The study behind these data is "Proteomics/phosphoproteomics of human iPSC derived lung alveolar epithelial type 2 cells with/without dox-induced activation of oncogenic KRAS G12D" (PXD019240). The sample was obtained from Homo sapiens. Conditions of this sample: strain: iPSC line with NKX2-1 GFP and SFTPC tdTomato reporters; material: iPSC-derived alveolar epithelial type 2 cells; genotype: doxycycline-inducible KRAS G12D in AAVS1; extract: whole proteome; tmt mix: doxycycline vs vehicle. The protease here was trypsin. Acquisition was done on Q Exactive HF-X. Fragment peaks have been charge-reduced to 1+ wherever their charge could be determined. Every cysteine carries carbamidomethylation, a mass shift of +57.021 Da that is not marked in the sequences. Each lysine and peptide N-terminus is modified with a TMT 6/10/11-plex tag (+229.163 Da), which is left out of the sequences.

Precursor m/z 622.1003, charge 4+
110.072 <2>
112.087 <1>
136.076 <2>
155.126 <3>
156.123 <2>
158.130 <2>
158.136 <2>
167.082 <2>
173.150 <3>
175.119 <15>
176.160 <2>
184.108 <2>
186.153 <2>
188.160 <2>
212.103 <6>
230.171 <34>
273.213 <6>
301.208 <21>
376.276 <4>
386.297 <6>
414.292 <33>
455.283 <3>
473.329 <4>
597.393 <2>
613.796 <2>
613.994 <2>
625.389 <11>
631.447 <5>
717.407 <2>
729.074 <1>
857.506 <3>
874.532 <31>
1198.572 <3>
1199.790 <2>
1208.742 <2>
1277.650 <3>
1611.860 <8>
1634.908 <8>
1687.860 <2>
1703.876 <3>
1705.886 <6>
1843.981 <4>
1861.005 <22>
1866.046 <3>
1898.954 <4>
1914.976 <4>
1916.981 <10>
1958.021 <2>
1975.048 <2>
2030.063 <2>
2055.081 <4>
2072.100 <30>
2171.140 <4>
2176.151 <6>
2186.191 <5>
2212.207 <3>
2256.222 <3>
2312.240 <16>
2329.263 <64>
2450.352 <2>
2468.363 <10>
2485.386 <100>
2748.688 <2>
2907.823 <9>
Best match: ALPNPEKCQDNEKVR
Match probability: 0.99
Mods: only the fixed ones
Chemical formula: C98[13C]12H184N27[15N]3O32S
Calculated monoisotopic mass: 2484.3727 Da
Share of listed intensity explained: 63%
Cleavages seen: 10 of 14
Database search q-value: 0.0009
Taxon: Homo sapiens
Neutral mass: 2484.372 Da
Ions assigned: [(112.087, "imm. R-NH3"), (175.119, "y1"), (230.171, "cleaved tag"), (273.213, "a1"), (301.208, "b1"), (386.297, "a2"), (414.292, "b2"), (597.393, "a4"), (625.389, "b4"), (631.447, "y3"), (857.506, "y5-NH3"), (874.532, "y5"), (1208.742, "b7"), (1277.650, "y8"), (1611.860, "b10"), (1634.908, "y9"), (1843.981, "y11-NH3"), (1861.005, "y11"), (1958.021, "y12-NH3"), (1975.048, "y12"), (2055.081, "y13-NH3"), (2072.100, "y13"), (2212.207, "b13"), (2485.386, "precursor")]